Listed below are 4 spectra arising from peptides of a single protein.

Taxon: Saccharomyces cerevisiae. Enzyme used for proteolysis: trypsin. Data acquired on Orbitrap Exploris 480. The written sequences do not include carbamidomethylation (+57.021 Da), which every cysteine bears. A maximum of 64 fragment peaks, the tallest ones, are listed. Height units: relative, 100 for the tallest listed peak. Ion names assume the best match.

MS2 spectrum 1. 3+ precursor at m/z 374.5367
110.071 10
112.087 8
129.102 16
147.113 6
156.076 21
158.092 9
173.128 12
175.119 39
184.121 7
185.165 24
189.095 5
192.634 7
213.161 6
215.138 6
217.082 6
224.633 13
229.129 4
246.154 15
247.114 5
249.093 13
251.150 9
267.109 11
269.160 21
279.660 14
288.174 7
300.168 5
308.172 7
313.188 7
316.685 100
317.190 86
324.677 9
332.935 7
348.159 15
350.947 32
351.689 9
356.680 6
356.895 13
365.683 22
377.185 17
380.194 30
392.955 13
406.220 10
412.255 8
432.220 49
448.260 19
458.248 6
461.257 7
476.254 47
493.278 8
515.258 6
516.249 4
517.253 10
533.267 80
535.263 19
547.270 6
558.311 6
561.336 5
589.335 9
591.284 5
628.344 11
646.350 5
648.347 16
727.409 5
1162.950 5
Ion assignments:
y1 175.119
y2 246.154
y3 317.190
y4 432.220
y5 533.267
y6 646.350
b3 377.185
b3^2 189.095
b4 476.254
b5 589.335
y1-NH3 158.092
y2-NH3 229.129
y3-NH3 300.168
y5-H2O 515.258
y6-H2O 628.344
y7-H2O 727.409
b3-CH4SO 313.188
b4-CH4SO 412.255
b4-H2O 458.248
a4 448.260
int(TM(+15.99)V) 348.159
immonium R-NH3 112.087
First choice: KTM(+15.99)VLTDAAR
Confidence: 99%

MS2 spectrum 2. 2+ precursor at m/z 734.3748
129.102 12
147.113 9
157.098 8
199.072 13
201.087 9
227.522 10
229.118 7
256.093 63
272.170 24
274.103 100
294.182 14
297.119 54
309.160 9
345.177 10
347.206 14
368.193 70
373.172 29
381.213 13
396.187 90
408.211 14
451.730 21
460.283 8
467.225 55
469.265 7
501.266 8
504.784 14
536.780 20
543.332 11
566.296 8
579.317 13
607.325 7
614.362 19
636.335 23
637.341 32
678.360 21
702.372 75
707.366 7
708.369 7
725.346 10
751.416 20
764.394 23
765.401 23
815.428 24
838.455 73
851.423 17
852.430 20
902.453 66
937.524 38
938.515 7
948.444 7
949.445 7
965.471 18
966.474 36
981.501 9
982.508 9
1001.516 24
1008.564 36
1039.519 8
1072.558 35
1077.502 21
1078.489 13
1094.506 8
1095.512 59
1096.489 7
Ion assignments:
y3 347.206
y4 460.283
y5 607.325
y6 678.360
y7 815.428
y7^2 408.211
y8 902.453
y8^2 451.730
y9 1001.516
y9^2 501.266
y10 1072.558
y10^2 536.780
b3 297.119
b4 396.187
b5 467.225
b6 566.296
y6-CH4SO 614.362
y8-CH4SO 838.455
y9-CH4SO 937.524
y9-CH4SO^2 469.265
y10-CH4SO 1008.564
y10-CH4SO^2 504.784
a4 368.193
prec-CH4SO^2 702.372
First choice: (-17.03)-QANVAVSHAM(+15.99)LATR
Confidence: 99%

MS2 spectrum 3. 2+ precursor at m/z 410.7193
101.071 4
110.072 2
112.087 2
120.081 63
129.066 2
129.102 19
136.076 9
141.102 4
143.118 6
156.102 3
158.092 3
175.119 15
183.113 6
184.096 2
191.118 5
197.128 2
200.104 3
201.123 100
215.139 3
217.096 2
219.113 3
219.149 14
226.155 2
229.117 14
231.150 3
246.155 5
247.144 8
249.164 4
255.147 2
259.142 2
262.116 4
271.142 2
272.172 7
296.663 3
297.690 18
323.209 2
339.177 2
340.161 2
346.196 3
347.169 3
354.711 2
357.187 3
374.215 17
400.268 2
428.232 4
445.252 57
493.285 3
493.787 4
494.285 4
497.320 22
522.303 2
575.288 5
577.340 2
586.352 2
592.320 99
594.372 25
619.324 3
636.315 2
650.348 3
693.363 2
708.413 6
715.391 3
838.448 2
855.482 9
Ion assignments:
y1 175.119
y2 246.155
y3 374.215
y4 445.252
y5 592.320
y5^2 296.663
b2 229.117
b5 575.288
y1-NH3 158.092
y3-NH3 357.187
a2 201.123
int(FA-CO) 191.118
int(AQ) 200.104
int(FA) 219.113
int(AQA) 271.142
int(FAQ) 347.169
immonium Q 101.071
immonium R-NH3 112.087
immonium F 120.081
First choice: DLFAQAR
Confidence: 99%
Probably mixed in: KFVFNPPKPR (3+, m/z 410.58): y2 272.172, y3 400.268, y4 497.320, b4 522.303, y5 594.372, y6 708.413, y7 855.482

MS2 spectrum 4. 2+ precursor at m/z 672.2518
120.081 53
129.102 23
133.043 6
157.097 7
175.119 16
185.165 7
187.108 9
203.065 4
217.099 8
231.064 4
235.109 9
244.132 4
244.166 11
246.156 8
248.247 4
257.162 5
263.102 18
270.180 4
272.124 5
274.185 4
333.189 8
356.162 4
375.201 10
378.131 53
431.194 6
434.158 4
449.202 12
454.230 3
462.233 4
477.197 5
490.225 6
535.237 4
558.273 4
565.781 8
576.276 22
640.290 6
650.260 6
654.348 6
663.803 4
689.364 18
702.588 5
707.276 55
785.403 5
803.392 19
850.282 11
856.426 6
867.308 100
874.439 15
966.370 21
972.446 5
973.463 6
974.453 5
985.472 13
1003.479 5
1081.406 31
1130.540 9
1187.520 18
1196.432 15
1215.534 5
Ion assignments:
y1 175.119
y2 246.156
y3 375.201
y4 490.225
y5 650.260
y6 707.276
y7 867.308
y7^2 434.158
y8 966.370
y9 1081.406
y10 1196.432
b2 263.102
b3 378.131
b4 477.197
y7-NH3 850.282
a2 235.109
a4 449.202
immonium F 120.081
immonium C(cam) 133.043
First choice: FDDVCGCDEAR
Confidence: 99%

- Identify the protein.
  Mitochondrial inner membrane i-AAA protease supercomplex subunit YME1 (YME1, P32795).

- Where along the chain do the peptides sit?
  QANVAVSHAMLATR (94-107), FDDVCGCDEAR (280-290), DLFAQAR (364-370), KTMVLTDAAR (525-534).

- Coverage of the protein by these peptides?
  Coverage = 42/747 residues = 6%.